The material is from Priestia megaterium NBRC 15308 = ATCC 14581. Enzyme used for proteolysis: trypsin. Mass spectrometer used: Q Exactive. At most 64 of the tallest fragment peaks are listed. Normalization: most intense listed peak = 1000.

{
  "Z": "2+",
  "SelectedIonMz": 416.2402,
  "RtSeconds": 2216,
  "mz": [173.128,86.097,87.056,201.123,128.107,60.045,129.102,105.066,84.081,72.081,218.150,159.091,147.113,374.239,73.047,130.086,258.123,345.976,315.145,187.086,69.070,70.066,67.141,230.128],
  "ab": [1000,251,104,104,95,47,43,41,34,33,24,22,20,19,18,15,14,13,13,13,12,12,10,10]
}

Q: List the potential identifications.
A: SIAWGVAK
Estimated probability: 98%

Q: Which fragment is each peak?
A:
* 147.113 = y1
* 218.150 = y2
* 374.239 = y4
* 201.123 = b2
* 129.102 = y1-H2O
* 130.086 = y1-NH3
* 60.045 = a1
* 173.128 = a2
* 230.128 = AW-CO internal
* 258.123 = AW internal
* 315.145 = AWG internal
* 72.081 = immonium V
* 84.081 = immonium K-NH3
* 86.097 = immonium L/I
* 159.091 = immonium W

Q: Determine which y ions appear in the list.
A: y1, y2 and y4.